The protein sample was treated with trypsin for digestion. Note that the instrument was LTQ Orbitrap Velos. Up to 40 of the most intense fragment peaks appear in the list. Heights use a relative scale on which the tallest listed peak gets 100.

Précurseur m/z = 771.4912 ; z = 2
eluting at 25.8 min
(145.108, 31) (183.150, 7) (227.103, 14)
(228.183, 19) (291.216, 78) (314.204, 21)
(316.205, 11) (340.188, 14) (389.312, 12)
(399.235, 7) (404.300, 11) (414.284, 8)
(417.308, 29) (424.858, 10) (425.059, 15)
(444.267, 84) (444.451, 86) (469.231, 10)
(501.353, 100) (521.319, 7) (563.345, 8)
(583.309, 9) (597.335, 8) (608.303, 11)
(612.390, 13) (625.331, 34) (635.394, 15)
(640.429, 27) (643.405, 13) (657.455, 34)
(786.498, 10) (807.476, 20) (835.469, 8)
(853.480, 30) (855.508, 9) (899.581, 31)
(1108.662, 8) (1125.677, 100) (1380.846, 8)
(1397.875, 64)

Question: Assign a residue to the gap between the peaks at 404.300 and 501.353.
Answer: Gap of 97.053 observed, consistent with residue mass 97.053 for proline (P).

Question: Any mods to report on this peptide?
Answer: Yes - an iTRAQ 4-plex tag on the N-terminus, an iTRAQ 4-plex tag on K1 and an iTRAQ 4-plex tag on K9.

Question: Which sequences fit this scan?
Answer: [iTRAQ4plex]-K[iTRAQ4plex]PELERPIK[iTRAQ4plex] [confident]

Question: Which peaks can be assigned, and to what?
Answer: 501.353 is y3 | 1125.677 is y8 | 291.216 is y1 | 625.331 is int. PELER | 657.455 is y4 | 145.108 is tag ion | 899.581 is y6 | 417.308 is b1 | 640.429 is y4-NH3 | 227.103 is int. PE | 340.188 is int. PEL | 643.405 is b3 | 389.312 is a1 | 404.300 is y2 | 469.231 is int. PELE | 786.498 is y5 | 1108.662 is y8-NH3 | 563.345 is y8++ | 521.319 is b6++ | 399.235 is int. LER

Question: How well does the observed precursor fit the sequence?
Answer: The theoretical value, m/z 771.4906, yields a relative error of +0.8 ppm.